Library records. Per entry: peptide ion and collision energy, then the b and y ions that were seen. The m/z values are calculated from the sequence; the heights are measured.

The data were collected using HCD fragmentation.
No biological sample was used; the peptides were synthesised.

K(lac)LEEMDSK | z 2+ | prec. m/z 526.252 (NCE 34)
147.113 ... 100 = y1 / 234.145 ... 19 = y2
314.207 ... 21 = b2 / 443.250 ... 21 = b3
480.212 ... 24 = y4 / 609.255 ... 34 = y5

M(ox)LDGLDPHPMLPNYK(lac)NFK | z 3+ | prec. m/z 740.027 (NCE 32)
147.113 ... 100 = y1 / 261.127 ... 92 = b2
294.181 ... 31 = y2 / 376.154 ... 21 = b3
408.224 ... 6 = y3 / 433.175 ... 9 = b4
546.259 ... 7 = b5 / 548.295 ... 18 = y8++
562.249 ... 3 = b10++ / 608.340 ... 15 = y4
613.816 ... 1 = y9++ / 661.286 ... 15 = b6
662.342 ... 41 = y10++ / 730.871 ... 30 = y11++
771.404 ... 2 = y5 / 779.398 ... 89 = y12++
885.446 ... 9 = y6 / 921.964 ... 15 = y15++
962.950 ... 6 = b16++ / 979.477 ... 21 = y16++
982.499 ... 51 = y7 / 1036.020 ... 10 = y17++
1095.583 ... 22 = y8 / 1226.624 ... 20 = y9
1323.677 ... 93 = y10 / 1557.788 ... 7 = y12

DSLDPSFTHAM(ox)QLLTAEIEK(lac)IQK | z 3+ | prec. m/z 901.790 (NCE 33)
147.113 ... 23 = y1 / 203.066 ... 80 = b2
275.171 ... 31 = y2 / 316.150 ... 37 = b3
388.255 ... 34 = y3 / 431.177 ... 52 = b4
588.372 ... 42 = y4 / 673.788 ... 8 = b12++
717.414 ... 48 = y5 / 730.330 ... 11 = b13++
762.330 ... 3 = b7 / 786.872 ... 4 = b14++
830.498 ... 38 = y6 / 863.378 ... 3 = b8
920.995 ... 9 = y15++ / 959.541 ... 47 = y7
971.519 ... 9 = y16++ / 1030.578 ... 46 = y8
1045.054 ... 4 = y17++ / 1071.474 ... 7 = b10
1088.570 ... 9 = y18++ / 1131.626 ... 100 = y9
1137.096 ... 49 = y19++ / 1194.609 ... 6 = y20++
1218.510 ... 6 = b11 / 1244.710 ... 39 = y10
1346.568 ... 12 = b12 / 1357.794 ... 13 = y11
1459.652 ... 12 = b13 / 1485.852 ... 5 = y12
1572.736 ... 5 = b14

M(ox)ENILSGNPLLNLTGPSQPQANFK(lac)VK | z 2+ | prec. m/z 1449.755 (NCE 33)
147.113 ... 3 = y1 / 246.181 ... 7 = y2
277.085 ... 38 = b2 / 391.128 ... 51 = b3
446.297 ... 19 = y3 / 504.212 ... 67 = b4
593.366 ... 17 = y4 / 617.296 ... 16 = b5
707.409 ... 23 = y5 / 778.446 ... 24 = y6
875.393 ... 13 = b8 / 1003.557 ... 100 = y8
1085.530 ... 5 = b10 / 1131.616 ... 6 = y9
1315.700 ... 24 = y11 / 1372.722 ... 42 = y12
1473.770 ... 27 = y13 / 1586.854 ... 8 = y14
1700.897 ... 16 = y15

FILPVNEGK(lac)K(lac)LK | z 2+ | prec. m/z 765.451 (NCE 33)
147.113 ... 7 = y1 / 260.197 ... 4 = y2
261.160 ... 70 = b2 / 374.244 ... 5 = b3
460.313 ... 11 = y3 / 471.297 ... 1 = b4
480.772 ... 2 = y7++ / 578.832 ... 47 = y9++
635.374 ... 14 = y10++ / 660.429 ... 3 = y4
717.451 ... 18 = y5 / 846.493 ... 12 = y6
960.536 ... 45 = y7 / 1059.604 ... 19 = y8
1070.588 ... 4 = b9 / 1156.657 ... 100 = y9
1269.741 ... 16 = y10

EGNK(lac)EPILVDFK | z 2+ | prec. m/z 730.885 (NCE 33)
147.113 ... 17 = y1 / 187.071 ... 12 = b2
294.181 ... 38 = y2 / 301.114 ... 17 = b3
409.208 ... 34 = y3 / 501.230 ... 11 = b4
508.277 ... 22 = y4 / 621.361 ... 22 = y5
630.273 ... 4 = b5 / 734.445 ... 5 = y6
831.497 ... 100 = y7 / 960.540 ... 22 = y8
1160.656 ... 5 = y9

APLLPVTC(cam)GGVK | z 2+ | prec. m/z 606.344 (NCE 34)
147.113 ... 8 = y1 / 169.097 ... 23 = b2
282.181 ... 36 = b3 / 303.203 ... 1 = y3
360.224 ... 4 = y4 / 395.265 ... 9 = b4
409.215 ... 6 = y8++ / 465.758 ... 1 = y9++
520.255 ... 6 = y5 / 570.826 ... 1 = y11++
621.302 ... 14 = y6 / 720.371 ... 5 = y7
817.424 ... 100 = y8 / 930.508 ... 14 = y9
1043.592 ... 9 = y10 / 1140.645 ... 1 = y11

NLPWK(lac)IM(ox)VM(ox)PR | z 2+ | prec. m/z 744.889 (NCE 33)
175.119 ... 100 = y1 / 228.134 ... 14 = b2
272.172 ... 12 = y2 / 325.187 ... 11 = b3
356.195 ... 2 = b5++ / 419.207 ... 10 = y3
518.276 ... 8 = y4 / 582.799 ... 8 = y8++
631.325 ... 57 = y9++ / 665.311 ... 14 = y5
687.867 ... 3 = y10++ / 778.395 ... 36 = y6
978.511 ... 36 = y7 / 1164.590 ... 9 = y8
1261.643 ... 28 = y9

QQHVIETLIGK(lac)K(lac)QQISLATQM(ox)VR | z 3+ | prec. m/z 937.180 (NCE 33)
175.119 ... 15 = y1 / 257.124 ... 19 = b2
274.187 ... 8 = y2 / 368.193 ... 2 = b6++
394.183 ... 14 = b3 / 418.717 ... 3 = b7++
421.223 ... 11 = y3 / 493.252 ... 19 = b4
549.281 ... 14 = y4 / 606.336 ... 12 = b5
650.329 ... 32 = y5 / 721.366 ... 45 = y6
735.378 ... 14 = b6 / 760.428 ... 5 = b12++
824.457 ... 4 = b13++ / 834.450 ... 23 = y7
836.426 ... 20 = b7 / 888.486 ... 3 = b14++
921.482 ... 100 = y8 / 949.510 ... 32 = b8
1034.566 ... 49 = y9 / 1062.594 ... 38 = b9
1080.605 ... 2 = b18++ / 1102.601 ... 9 = y18++
1119.616 ... 24 = b10 / 1162.625 ... 34 = y10
1290.683 ... 28 = y11 / 1319.732 ... 32 = b11
1490.800 ... 9 = y12 / 1519.848 ... 9 = b12
1647.906 ... 4 = b13 / 1747.937 ... 4 = y14

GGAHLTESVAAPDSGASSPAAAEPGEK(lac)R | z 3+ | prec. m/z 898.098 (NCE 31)
175.119 ... 19 = y1 / 323.146 ... 5 = b4
329.680 ... 13 = y5++ / 375.235 ... 19 = y2
394.201 ... 1 = y6++ / 426.714 ... 3 = b9++
436.230 ... 13 = b5 / 462.233 ... 9 = b10++
497.751 ... 5 = b11++ / 500.757 ... 2 = y9++
504.278 ... 4 = y3 / 537.278 ... 7 = b6
549.283 ... 47 = y10++ / 561.299 ... 13 = y4
592.799 ... 5 = y11++ / 647.307 ... 2 = b14++
658.352 ... 100 = y5 / 666.321 ... 11 = b7
675.818 ... 4 = b15++ / 700.344 ... 2 = y14++
711.336 ... 1 = b16++ / 753.353 ... 11 = b8
754.852 ... 1 = b17++ / 787.394 ... 31 = y6
798.368 ... 3 = b18++ / 801.374 ... 1 = y16++
849.900 ... 10 = y17++ / 852.421 ... 17 = b9
858.432 ... 34 = y7 / 923.458 ... 39 = b10
929.469 ... 26 = y8 / 994.495 ... 94 = b11
1000.506 ... 16 = y9 / 1097.559 ... 94 = y10
1184.591 ... 14 = y11 / 1185.575 ... 6 = y24++
1206.575 ... 1 = b13 / 1271.623 ... 31 = y12
1350.628 ... 1 = b15 / 1399.681 ... 2 = y14
1421.666 ... 1 = b16 / 1486.713 ... 3 = y15
1508.698 ... 3 = b17 / 1595.730 ... 3 = b18
1601.740 ... 1 = y16 / 1698.793 ... 10 = y17

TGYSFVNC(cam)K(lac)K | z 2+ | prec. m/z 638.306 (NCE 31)
147.113 ... 100 = y1 / 159.076 ... 99 = b2
322.140 ... 90 = b3 / 347.229 ... 69 = y2
409.172 ... 36 = b4 / 477.739 ... 5 = y7++
556.240 ... 21 = b5 / 587.782 ... 12 = y9++
621.302 ... 7 = y4 / 655.309 ... 11 = b6
720.371 ... 3 = y5 / 769.352 ... 4 = b7
1129.498 ... 1 = b9 / 1174.556 ... 26 = y9

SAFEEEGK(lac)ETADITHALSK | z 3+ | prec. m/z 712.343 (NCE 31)
147.113 ... 100 = y1 / 159.076 ... 81 = b2
234.145 ... 71 = y2 / 306.145 ... 58 = b3
385.232 ... 16 = y7++ / 418.266 ... 18 = y4
435.187 ... 21 = b4 / 442.745 ... 6 = y8++
478.264 ... 13 = y9++ / 540.230 ... 2 = b9++
555.325 ... 32 = y5 / 564.230 ... 8 = b5
593.309 ... 29 = y11++ / 656.373 ... 38 = y6
693.367 ... 19 = y12++ / 721.878 ... 5 = y13++
750.294 ... 4 = b7 / 769.457 ... 2 = y7
786.399 ... 26 = y14++ / 850.921 ... 47 = y15++
884.484 ... 49 = y8 / 915.442 ... 15 = y16++
950.410 ... 6 = b8 / 951.442 ... 2 = b17++
955.521 ... 36 = y9 / 988.976 ... 2 = y17++
1056.568 ... 68 = y10 / 1185.611 ... 44 = y11
1442.749 ... 3 = y13 / 1479.649 ... 4 = b13